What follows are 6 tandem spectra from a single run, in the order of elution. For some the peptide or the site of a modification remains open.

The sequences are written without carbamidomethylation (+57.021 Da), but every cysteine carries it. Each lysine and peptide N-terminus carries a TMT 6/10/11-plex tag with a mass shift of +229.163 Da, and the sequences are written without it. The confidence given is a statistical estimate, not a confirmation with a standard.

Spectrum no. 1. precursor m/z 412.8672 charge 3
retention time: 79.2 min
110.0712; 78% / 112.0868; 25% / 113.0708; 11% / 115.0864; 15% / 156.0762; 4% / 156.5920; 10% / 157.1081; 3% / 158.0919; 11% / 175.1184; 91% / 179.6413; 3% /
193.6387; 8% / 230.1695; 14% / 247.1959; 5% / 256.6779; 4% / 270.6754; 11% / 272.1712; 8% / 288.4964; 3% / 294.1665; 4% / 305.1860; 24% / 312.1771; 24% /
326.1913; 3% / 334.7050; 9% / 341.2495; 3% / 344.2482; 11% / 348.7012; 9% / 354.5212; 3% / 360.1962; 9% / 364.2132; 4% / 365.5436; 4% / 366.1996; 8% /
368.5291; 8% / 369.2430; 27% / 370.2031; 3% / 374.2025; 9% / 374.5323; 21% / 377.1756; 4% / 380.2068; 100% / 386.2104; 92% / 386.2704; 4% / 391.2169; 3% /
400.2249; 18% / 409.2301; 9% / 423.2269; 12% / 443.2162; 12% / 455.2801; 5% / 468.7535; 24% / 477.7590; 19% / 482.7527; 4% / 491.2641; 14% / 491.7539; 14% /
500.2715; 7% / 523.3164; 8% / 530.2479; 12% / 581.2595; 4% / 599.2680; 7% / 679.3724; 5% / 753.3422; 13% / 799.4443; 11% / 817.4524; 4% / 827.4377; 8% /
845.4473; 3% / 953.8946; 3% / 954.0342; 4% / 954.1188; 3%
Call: RPGS[Phospho]SMHR
Match confidence: secure, 98%
Mods: phosphorylation on S4 | Theoretical neutral mass: 1235.5797 Da | Mass error: +0.0 ppm | Backbone bonds with an ion: 6 of 7 | Residues the ladder does not order: P2-G3
Matched peaks: 110.0712 is imm H; 112.0868 is imm R-NH3; 156.5920 is y2^2; 157.1081 is y1-H2O; 158.0919 is y1-NH3; 175.1184 is y1; 193.6387 is b1^2; 230.1695 is whole tag; 270.6754 is b3^2; 294.1665 is y2-H2O; 305.1860 is b4-H3PO4^2; 312.1771 is y2; 348.7012 is b5-H3PO4^2; 377.1756 is y7-H3PO4^2; 380.2068 is prec-H3PO4^3; 386.2704 is b1; 443.2162 is y3; 482.7527 is b7-H3PO4^2; 523.3164 is b3-NH3; 530.2479 is y4; 599.2680 is y5-H3PO4; 753.3422 is y7-H3PO4; 827.4377 is b6-H3PO4

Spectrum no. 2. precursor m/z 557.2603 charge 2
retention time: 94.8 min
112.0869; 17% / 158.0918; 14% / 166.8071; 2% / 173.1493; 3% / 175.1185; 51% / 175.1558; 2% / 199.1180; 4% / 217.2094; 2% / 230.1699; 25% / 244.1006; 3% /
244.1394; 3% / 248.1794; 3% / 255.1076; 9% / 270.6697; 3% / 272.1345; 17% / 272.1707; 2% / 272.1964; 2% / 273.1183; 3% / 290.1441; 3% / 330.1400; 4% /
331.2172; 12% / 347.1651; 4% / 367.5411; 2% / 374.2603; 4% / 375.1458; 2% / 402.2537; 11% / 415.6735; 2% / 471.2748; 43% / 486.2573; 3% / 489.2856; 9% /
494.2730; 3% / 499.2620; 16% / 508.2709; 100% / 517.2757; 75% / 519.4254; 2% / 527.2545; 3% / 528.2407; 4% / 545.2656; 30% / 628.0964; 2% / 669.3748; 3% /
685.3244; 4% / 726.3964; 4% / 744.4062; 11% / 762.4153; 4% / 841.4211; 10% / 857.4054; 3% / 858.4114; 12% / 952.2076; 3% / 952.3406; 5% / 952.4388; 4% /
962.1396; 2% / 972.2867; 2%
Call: TAS[Phospho]PTGDR
Match confidence: secure, 99%
Mods: phosphorylation on S3 | Theoretical neutral mass: 1112.5066 Da | Mass error: -0.5 ppm | Backbone bonds with an ion: 6 of 7 | Residues the ladder does not order: P4-T5
Matched peaks: 112.0869 is imm R-NH3; 158.0918 is y1-NH3; 175.1185 is y1; 230.1699 is whole tag; 272.1345 is y2-H2O; 273.1183 is y2-NH3; 290.1441 is y2; 330.1400 is y3-NH3; 331.2172 is b1; 347.1651 is y3; 374.2603 is a2; 402.2537 is b2; 471.2748 is b3-H3PO4; 508.2709 is prec-H3PO4^2; 527.2545 is y5-H2O; 528.2407 is y5-NH3; 545.2656 is y5; 669.3748 is b5-H3PO4; 685.3244 is y7-H3PO4; 726.3964 is b6-H3PO4; 841.4211 is b7-H3PO4

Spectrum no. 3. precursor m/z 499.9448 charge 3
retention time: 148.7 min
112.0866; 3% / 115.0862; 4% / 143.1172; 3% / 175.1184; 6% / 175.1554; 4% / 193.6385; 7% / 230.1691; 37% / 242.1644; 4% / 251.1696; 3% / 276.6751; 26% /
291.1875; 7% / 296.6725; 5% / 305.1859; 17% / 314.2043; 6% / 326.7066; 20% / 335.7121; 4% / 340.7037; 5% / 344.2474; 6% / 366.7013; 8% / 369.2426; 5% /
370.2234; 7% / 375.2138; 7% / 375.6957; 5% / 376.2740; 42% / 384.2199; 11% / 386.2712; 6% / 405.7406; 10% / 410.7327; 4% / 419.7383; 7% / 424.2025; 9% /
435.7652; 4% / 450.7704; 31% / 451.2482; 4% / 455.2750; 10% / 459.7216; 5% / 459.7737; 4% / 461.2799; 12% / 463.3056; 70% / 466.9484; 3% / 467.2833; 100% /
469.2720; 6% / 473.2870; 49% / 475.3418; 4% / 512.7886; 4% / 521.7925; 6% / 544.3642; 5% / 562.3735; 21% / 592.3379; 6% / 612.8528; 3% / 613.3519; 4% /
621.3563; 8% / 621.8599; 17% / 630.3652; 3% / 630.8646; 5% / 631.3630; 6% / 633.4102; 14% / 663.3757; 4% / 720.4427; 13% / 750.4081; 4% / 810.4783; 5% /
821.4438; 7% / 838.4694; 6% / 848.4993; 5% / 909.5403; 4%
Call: RPS[Phospho]GASAVSK
Match confidence: probable, 95%
Mods: phosphorylation on S3 | Theoretical neutral mass: 1496.8118 Da | Mass error: +0.5 ppm | Backbone bonds with an ion: 8 of 9 | Residues the ladder does not order: G4-A5
Matched peaks: 112.0866 is imm R-NH3; 193.6385 is b1^2; 230.1691 is whole tag; 242.1644 is b2^2; 276.6751 is b3-H3PO4^2; 305.1859 is b4-H3PO4^2; 340.7037 is b5-H3PO4^2; 376.2740 is y1; 384.2199 is b6-H3PO4^2; 386.2712 is b1; 419.7383 is b7-H3PO4^2; 424.2025 is b6-H2O^2; 459.7216 is b7-H2O^2; 463.3056 is y2; 467.2833 is prec-H3PO4^3; 469.2720 is b8-H3PO4^2; 512.7886 is b9-H3PO4^2; 544.3642 is y3-H2O; 562.3735 is y3; 633.4102 is y4; 720.4427 is y5; 838.4694 is b7-H3PO4; 848.4993 is y7

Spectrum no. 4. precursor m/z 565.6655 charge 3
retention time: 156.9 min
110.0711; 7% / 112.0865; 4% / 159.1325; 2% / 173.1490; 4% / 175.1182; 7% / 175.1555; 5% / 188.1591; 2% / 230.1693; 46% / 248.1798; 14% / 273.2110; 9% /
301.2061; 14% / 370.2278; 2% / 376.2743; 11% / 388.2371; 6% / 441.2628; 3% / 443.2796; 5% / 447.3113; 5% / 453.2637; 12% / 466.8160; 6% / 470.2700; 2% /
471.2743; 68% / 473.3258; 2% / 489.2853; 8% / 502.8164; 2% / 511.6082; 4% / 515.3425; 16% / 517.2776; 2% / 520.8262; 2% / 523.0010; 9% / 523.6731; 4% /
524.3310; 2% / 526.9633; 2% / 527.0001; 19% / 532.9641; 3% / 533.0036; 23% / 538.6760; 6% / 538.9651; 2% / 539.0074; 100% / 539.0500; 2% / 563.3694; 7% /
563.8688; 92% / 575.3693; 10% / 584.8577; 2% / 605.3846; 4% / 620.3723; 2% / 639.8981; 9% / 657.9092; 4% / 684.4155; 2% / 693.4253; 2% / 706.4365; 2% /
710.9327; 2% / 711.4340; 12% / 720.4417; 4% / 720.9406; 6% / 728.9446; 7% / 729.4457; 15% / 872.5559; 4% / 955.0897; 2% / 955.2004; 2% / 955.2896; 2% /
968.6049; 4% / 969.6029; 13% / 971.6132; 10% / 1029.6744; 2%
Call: AST[Phospho]PPKGAAK
Match confidence: secure, 99%
Mods: phosphorylation on T3 | Theoretical neutral mass: 1693.9737 Da | Mass error: +0.6 ppm | Backbone bonds with an ion: 8 of 9 | Residues the ladder does not order: G7-A8
Matched peaks: 230.1693 is whole tag; 273.2110 is a1; 301.2061 is b1; 370.2278 is b2-H2O; 376.2743 is y1; 388.2371 is b2; 447.3113 is y2; 466.8160 is y5^2; 471.2743 is b3-H3PO4; 515.3425 is y6^2; 533.0036 is prec-H3PO4^3; 563.8688 is y7^2; 575.3693 is y4; 605.3846 is y8-H3PO4^2; 1029.6744 is y6

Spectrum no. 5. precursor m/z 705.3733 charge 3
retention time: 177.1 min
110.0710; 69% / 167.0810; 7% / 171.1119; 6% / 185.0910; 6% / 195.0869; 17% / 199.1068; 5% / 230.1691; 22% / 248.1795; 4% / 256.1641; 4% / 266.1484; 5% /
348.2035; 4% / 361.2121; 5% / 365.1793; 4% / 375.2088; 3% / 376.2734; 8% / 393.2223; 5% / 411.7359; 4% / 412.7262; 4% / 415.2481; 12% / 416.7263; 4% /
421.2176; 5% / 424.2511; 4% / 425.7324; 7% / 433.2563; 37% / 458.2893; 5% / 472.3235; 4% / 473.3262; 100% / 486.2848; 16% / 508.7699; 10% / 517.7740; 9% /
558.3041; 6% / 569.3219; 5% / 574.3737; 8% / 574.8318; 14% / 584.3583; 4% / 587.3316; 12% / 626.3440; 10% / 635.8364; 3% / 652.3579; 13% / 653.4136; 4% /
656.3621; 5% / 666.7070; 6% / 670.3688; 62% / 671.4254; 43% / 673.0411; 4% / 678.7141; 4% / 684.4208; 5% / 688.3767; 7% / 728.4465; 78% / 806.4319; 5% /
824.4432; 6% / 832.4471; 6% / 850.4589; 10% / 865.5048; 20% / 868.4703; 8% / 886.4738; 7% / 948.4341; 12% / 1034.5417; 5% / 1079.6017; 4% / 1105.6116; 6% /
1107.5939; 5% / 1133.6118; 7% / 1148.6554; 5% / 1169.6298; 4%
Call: GQATTPT[Phospho]PSVHGPTPK
Match confidence: favoured, 80%
Also possible: GQATT[Phospho]PTPSVHGPTPK (outside chance, 15%)
The doubt is over which residue is modified.
Matched peaks, taking the likeliest candidate: 110.0710 is imm H; 167.0810 is internal PS-H2O; 171.1119 is internal TP-CO; 185.0910 is internal PS; 195.0869 is internal HG; 199.1068 is internal TP; 230.1691 is whole tag; 376.2734 is y1; 415.2481 is b2; 421.2176 is internal PSVH; 424.2511 is y6-H2O^2; 433.2563 is y6^2; 458.2893 is a3; 473.3262 is y2; 486.2848 is b3; 569.3219 is b4-H2O; 574.3737 is y3; 574.8318 is y9^2; 587.3316 is b4; 653.4136 is y4-H2O; 670.3688 is b5-H2O; 671.4254 is y4; 688.3767 is b5; 728.4465 is y5; 865.5048 is y6; 868.4703 is b7-H3PO4; 948.4341 is b7-H2O; 1148.6554 is y9

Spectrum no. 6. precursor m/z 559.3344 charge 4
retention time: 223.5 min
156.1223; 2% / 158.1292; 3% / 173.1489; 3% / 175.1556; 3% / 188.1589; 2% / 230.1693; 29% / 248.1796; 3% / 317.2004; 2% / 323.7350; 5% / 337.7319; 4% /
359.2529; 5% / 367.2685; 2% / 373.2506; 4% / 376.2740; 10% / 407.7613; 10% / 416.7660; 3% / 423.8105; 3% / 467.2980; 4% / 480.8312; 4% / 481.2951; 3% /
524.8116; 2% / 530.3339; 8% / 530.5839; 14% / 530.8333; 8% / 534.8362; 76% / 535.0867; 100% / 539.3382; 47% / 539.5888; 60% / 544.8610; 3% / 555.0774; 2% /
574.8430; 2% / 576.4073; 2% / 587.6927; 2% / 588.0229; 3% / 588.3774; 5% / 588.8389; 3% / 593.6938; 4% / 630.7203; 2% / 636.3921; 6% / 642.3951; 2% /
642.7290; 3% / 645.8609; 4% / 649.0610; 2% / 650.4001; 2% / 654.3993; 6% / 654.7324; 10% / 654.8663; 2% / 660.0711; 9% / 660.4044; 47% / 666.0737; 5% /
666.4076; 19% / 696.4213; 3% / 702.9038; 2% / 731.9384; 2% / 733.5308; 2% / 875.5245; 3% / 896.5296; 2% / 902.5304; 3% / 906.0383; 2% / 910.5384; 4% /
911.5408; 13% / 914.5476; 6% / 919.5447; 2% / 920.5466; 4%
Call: SKAS[Phospho]FSQNLKK
Match confidence: secure, 98%
Mods: phosphorylation on S4 | Theoretical neutral mass: 2233.3007 Da | Mass error: +3.5 ppm | Backbone bonds with an ion: 9 of 10 | Residues the ladder does not order: S4-F5
Matched peaks: 230.1693 is whole tag; 317.2004 is b1; 337.7319 is b2^2; 367.2685 is y2^2; 373.2506 is b3^2; 376.2740 is y1; 407.7613 is b4-H3PO4^2; 423.8105 is y3^2; 480.8312 is y4^2; 481.2951 is b5-H3PO4^2; 524.8116 is b6-H3PO4^2; 534.8362 is prec-H3PO4^4; 535.0867 is prec-H3PO4^4 13C; 544.8610 is y5^2; 555.0774 is prec-NH3^4; 588.3774 is y6^2; 588.8389 is b7-H3PO4^2; 645.8609 is b8-H3PO4^2; 696.4213 is y8-H3PO4^2; 731.9384 is y9-H3PO4^2; 733.5308 is y2

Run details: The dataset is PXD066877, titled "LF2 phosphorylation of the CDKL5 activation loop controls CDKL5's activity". The sample analysed here came from Chlamydomonas reinhardtii. Enzymatic digestion was performed using trypsin. MS2 fragmentation method: HCD.